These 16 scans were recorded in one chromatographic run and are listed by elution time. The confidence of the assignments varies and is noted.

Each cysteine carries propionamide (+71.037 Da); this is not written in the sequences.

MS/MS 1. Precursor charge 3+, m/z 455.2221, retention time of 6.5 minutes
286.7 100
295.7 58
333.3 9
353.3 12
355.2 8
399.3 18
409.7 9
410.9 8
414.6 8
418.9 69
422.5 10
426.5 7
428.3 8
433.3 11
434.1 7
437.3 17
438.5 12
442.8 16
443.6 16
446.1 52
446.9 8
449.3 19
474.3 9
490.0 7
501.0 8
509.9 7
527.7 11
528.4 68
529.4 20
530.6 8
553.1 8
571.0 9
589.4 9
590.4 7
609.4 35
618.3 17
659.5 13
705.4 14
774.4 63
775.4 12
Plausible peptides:
1. RIEEMN(+0.98)EKGEK (prob. 99%)
Peaks accounted for: 295.7: y5 2+ | 333.3: y3 | 353.3: y6 2+ | 399.3: b3 | 418.9: y7 2+ | 449.3: precursor-H2O 3+ | 528.4: b4 | 529.4: b4 iso1 | 609.4: b10 2+ | 659.5: b5 | 705.4: y6 | 774.4: b6 | 775.4: b6 iso1

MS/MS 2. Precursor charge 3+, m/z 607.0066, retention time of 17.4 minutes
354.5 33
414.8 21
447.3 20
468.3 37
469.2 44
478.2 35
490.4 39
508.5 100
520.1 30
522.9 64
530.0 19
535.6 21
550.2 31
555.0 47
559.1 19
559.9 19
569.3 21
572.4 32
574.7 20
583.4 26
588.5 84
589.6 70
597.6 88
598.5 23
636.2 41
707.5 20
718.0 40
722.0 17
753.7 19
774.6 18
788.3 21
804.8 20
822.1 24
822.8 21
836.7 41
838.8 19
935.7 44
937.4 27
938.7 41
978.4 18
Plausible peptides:
1. AAAVAKAQAVTEAQPVHR selected as M+1 (prob. 99%)
Peaks accounted for: 354.5: y6 2+ | 490.4: y4-H2O | 508.5: y4 | 583.4: b7 | 636.2: y5 | 707.5: y6 | 718.0: y13 2+ | 753.7: y14 2+ | 822.8: b17 2+ | 836.7: y7 | 838.8: y16 2+ | 937.4: y8

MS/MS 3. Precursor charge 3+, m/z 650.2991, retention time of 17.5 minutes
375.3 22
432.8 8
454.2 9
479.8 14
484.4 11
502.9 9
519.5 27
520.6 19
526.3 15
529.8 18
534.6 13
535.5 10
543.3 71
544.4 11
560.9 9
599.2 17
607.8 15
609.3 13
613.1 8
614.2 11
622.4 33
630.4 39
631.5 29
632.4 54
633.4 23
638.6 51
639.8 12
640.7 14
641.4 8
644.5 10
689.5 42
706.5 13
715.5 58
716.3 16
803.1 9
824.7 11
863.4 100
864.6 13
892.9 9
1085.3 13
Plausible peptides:
1. FKAHDENNECGIGDTVK selected as M+1 (prob. 80%)
2. other (prob. 20%)
Peaks accounted for: 484.4: b4 | 519.5: y5 | 543.3: b9 2+ | 599.2: b5 | 630.4: b10 2+ | 632.4: y6 | 633.4: y6 iso1 | 689.5: y7 | 706.5: b12-H2O 2+ | 715.5: b12 2+ | 863.4: y8 | 864.6: y8 iso1 | 1085.3: b9

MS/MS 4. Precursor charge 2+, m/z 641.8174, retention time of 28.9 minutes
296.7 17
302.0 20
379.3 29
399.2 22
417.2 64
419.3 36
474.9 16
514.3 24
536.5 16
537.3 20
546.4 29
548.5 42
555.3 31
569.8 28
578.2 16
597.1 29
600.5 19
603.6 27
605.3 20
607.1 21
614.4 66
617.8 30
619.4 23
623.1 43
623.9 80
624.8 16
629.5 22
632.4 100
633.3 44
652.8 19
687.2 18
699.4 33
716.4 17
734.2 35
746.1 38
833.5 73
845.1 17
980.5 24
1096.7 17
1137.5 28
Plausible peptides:
1. GDEFSVVESGKK selected as M+1 (prob. 99%)
Peaks accounted for: 302.0: b3 | 417.2: y8 2+ | 419.3: y4 | 546.4: y10-H2O 2+ | 548.5: y5 | 555.3: y10 2+ | 632.4: precursor-H2O 2+ | 716.4: b7-H2O | 734.2: b7 | 746.1: y7 | 833.5: y8 | 980.5: y9

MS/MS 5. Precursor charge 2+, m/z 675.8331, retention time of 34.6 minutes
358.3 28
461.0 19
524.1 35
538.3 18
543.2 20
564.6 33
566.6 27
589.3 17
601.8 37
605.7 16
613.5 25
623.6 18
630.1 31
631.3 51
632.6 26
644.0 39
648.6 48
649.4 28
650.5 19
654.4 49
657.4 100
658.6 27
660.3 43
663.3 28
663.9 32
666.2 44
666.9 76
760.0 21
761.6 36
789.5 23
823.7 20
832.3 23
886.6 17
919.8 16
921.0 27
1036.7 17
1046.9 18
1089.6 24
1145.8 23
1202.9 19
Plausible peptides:
1. FITRAAQEEVGE selected as M+1 (prob. 85%)
2. other (prob. 15%)
Peaks accounted for: 524.1: b9 2+ | 589.3: b5 | 601.8: y11 2+ or b11 2+ | 660.3: b6 | 666.2: precursor-H2O 2+ | 761.6: y7 | 832.3: y8 | 1089.6: y10 | 1145.8: b10 | 1202.9: y11 or b11

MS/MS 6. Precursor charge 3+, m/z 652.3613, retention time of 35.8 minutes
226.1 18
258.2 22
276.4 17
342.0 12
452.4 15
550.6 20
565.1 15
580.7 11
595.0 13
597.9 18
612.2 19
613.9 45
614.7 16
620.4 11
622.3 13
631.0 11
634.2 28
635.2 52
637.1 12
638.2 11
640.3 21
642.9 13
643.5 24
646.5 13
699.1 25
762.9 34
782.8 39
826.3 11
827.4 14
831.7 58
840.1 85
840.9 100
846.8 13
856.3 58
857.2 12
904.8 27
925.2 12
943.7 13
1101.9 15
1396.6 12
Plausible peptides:
1. DKGEKPVVLGEVVRGDEK selected as M+1 (prob. 90%)
Peaks accounted for: 226.1: b2-H2O | 258.2: y2-H2O | 276.4: y2 | 342.0: b10 3+ | 613.9: y17 3+ | 699.1: y13 2+ | 762.9: y14 2+ | 782.8: b15 2+ | 827.4: y15 2+ | 840.1: b16 2+ | 856.3: y16 2+ | 904.8: b17 2+ | 1396.6: y13

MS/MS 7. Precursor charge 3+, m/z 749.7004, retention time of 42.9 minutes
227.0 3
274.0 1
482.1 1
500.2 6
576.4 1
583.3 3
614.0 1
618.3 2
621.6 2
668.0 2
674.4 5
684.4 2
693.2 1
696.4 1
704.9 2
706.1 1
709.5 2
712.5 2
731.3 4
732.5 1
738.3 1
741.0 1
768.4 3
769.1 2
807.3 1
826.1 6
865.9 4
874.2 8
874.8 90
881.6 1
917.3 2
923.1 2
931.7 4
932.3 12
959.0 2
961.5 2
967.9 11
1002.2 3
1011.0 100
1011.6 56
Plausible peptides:
1. LISADPN(+0.98)GANKSSEECVEIAK (prob. 70%)
2. LISADPNGAN(+0.98)KSSEECVEIAK (prob. 20%)
Peaks accounted for (best match): 227.0: b2 | 500.2: b5 | 674.4: y19 3+ | 768.4: y14 2+ | 826.1: y15 2+ | 874.8: y16 2+ | 923.1: y17-H2O 2+ | 932.3: y17 2+ | 967.9: y18 2+ | 1011.0: y19 2+

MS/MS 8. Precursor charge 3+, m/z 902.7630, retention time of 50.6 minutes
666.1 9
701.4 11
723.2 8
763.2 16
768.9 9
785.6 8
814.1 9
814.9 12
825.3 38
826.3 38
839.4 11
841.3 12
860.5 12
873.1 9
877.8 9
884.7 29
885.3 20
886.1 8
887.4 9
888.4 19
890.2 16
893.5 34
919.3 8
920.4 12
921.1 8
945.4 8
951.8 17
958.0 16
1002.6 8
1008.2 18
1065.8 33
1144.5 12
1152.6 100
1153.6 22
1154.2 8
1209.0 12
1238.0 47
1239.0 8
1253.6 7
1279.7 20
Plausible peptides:
1. TEGICDNDGTALIQRDDDKPETVK selected as M+2 (prob. 85%)
2. other (prob. 15%)
Peaks accounted for: 666.1: y11 2+ | 701.4: y6 | 768.9: y20 3+ | 825.3: y22 3+ | 887.4: b16 2+ | 893.5: y16 2+ | 919.3: b8 | 1002.6: b18 2+ | 1008.2: y18 2+ | 1065.8: y19 2+ | 1152.6: y20 2+ | 1209.0: y21 2+ | 1238.0: y22 2+ | 1279.7: b23 2+

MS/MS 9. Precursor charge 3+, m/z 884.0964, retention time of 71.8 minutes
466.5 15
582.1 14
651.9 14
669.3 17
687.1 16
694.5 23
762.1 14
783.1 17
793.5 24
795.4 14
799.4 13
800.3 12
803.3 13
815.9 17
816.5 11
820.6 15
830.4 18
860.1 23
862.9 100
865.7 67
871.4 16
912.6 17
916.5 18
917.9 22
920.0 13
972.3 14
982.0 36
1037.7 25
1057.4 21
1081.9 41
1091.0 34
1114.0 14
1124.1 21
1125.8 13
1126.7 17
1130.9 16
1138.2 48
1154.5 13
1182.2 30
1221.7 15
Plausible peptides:
1. AAGAKAAM(+15.99)GADLDAVVAAASKCNDNTR selected as M+1 (prob. 60%)
2. AAGAKAAM(+15.99)GADLDAVVAAASKCN(+0.98)DNTR (prob. 15%)
3. AAGAKAAM(+15.99)GADLDAVVAAASKCNDN(+0.98)TR (prob. 10%)
4. other (prob. 15%)
Peaks accounted for (best match): 466.5: b11 2+ | 799.4: b10-NH3 | 803.3: y15 2+ | 816.5: b10 | 860.1: y16 2+ | 917.9: y17 2+ | 920.0: b21-H2O 2+ | 1091.0: y21 2+ | 1130.9: b24 2+ | 1221.7: y11

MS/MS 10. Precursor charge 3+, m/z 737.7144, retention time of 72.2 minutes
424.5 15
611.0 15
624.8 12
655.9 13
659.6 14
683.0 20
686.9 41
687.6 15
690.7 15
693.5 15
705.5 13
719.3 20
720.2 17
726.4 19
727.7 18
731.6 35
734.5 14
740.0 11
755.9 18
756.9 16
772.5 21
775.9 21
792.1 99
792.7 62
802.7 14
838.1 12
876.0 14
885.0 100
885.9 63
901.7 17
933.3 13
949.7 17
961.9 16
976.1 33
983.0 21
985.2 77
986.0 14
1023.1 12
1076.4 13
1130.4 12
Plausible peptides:
1. QIAEWPLPERPKDEYNPK selected as M+1 (prob. 90%)
Peaks accounted for: 611.0: b10 2+ | 659.6: b11 2+ | 686.9: y11 2+ | 731.6: precursor-H2O 3+ | 792.1: y13 2+ | 885.0: y14 2+ | 949.7: y15 2+ | 985.2: y16 2+

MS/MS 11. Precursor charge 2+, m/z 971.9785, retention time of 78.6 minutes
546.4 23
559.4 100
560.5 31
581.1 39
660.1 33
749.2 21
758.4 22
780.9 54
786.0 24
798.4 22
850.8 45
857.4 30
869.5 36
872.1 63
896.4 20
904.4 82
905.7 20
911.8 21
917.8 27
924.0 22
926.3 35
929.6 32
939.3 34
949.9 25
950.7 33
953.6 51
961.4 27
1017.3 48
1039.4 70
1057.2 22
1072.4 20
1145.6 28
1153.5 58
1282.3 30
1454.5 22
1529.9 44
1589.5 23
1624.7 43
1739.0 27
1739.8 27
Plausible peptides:
1. NGIELAAEQINEN(+0.98)GGIDGK (prob. 70%)
2. NGIELAAEQIN(+0.98)ENGGIDGK (prob. 20%)
Peaks accounted for (best match): 546.4: y6 | 581.1: b6-NH3 | 798.4: b8 | 904.4: y9 | 926.3: b9 | 1017.3: y10 | 1039.4: b10 | 1145.6: y11 | 1153.5: b11 | 1282.3: b12 | 1454.5: b14 | 1529.9: y15 | 1624.7: b16

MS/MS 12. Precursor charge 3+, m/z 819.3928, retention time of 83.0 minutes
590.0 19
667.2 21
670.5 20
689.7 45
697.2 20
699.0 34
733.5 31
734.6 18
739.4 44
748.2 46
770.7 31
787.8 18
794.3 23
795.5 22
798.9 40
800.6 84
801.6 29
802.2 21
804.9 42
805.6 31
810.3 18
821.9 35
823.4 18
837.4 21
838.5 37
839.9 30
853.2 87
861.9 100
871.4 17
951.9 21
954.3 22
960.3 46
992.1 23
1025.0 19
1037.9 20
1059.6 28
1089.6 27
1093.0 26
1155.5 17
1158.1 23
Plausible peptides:
1. CAADHVAENTITVVNLPNDEMK selected as M+1 (prob. 90%)
Peaks accounted for: 590.0: b11-H2O 2+ | 699.0: b13 2+ | 733.5: y6 | 734.6: y6 iso1 | 739.4: b7 | 805.6: b15 2+ | 861.9: b16 2+ | 960.3: y8 | 1025.0: b19 2+ | 1059.6: y9 | 1089.6: b20 2+ | 1155.5: b21 2+

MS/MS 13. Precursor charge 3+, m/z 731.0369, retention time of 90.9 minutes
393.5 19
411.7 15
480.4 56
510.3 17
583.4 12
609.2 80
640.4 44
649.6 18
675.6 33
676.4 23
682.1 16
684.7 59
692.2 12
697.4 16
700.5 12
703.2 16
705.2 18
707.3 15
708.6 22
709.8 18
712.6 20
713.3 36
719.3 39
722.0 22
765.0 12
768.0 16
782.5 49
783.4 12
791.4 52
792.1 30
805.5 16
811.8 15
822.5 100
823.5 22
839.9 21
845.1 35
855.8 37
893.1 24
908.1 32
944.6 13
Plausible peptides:
1. EIATLKMPDLNAANVESAM(+15.99)R selected as M+1 (prob. 90%)
Peaks accounted for: 393.5: y3 | 480.4: y4 | 510.3: b5-H2O | 609.2: y5 | 649.6: b12 2+ | 708.6: y6 | 768.0: y14 2+ | 791.4: b15 2+ | 805.5: y7-NH3 | 822.5: y7 | 823.5: y7 iso1

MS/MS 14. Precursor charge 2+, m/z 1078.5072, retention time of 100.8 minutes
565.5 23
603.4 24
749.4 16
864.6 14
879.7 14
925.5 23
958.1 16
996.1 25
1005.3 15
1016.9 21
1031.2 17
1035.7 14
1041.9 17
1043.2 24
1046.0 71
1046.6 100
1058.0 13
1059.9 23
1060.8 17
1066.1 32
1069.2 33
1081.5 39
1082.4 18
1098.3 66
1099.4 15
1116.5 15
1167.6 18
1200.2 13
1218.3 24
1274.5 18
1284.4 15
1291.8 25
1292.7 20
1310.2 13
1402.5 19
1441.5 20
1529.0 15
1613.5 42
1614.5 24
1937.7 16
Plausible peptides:
1. KAINDGLEM(+15.99)GMDDAIAFEAK selected as M+1 (prob. 80%)
2. KAIN(+0.98)DGLEM(+15.99)GMDDAIAFEAK (prob. 5%)
3. other (prob. 15%)
Peaks accounted for (best match): 565.5: y5 | 749.4: y7 | 864.6: y8 | 1005.3: b19 2+ or y19-H2O 2+ | 1069.2: precursor-H2O 2+ | 1167.6: y11 | 1291.8: b12 | 1292.7: b12 iso1

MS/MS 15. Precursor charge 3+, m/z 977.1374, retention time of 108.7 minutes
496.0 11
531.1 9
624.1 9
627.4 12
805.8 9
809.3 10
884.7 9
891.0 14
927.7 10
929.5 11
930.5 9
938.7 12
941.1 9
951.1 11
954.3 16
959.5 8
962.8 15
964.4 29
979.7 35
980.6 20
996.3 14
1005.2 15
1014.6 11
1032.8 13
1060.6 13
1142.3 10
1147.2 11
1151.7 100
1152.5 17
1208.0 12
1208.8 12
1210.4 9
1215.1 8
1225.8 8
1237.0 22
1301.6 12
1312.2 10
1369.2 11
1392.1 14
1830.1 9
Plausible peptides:
1. DVLEGIPYALKDNMCTDGIQTTCASK selected as M+1 (prob. 85%)
2. other (prob. 15%)
Peaks accounted for: 627.4: b6 | 805.8: y21 3+ | 809.3: y7 | 929.5: y16 2+ | 938.7: y25 3+ | 979.7: y9 | 980.6: y9 iso1 | 1060.6: b19 2+ | 1151.7: y20 2+ | 1208.0: y21 2+ | 1225.8: b22 2+ | 1237.0: y22 2+ | 1301.6: y23 2+ | 1392.1: b25 2+

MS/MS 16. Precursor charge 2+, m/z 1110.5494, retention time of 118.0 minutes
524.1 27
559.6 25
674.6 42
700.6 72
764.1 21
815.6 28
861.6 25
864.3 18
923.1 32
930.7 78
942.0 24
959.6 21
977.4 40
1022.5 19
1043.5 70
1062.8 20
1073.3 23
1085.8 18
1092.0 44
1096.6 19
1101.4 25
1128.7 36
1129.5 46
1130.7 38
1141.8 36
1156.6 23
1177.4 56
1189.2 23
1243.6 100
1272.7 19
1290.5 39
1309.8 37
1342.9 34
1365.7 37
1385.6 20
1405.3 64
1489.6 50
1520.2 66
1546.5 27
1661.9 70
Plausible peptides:
1. SDENIN(+0.98)GFVSLLDDPDTVIR (prob. 95%)
Peaks accounted for: 700.6: y6 | 815.6: y7 | 959.6: b9-H2O | 977.4: b9 | 1043.5: y9 | 1101.4: precursor-H2O 2+ | 1156.6: y10 | 1177.4: b11 | 1243.6: y11 | 1272.7: b12-H2O | 1290.5: b12 | 1342.9: y12 | 1489.6: y13 | 1546.5: y14 | 1661.9: y15

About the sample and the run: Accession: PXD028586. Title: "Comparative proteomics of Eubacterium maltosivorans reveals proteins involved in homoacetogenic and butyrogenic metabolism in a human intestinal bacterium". This one is from Eubacterium maltosivorans. Sample details: material: cells; time: late exponential phase. Protein digestion was performed with trypsin. Setup: LTQ Orbitrap, CID. Fragment tolerance: 0.5 m/z.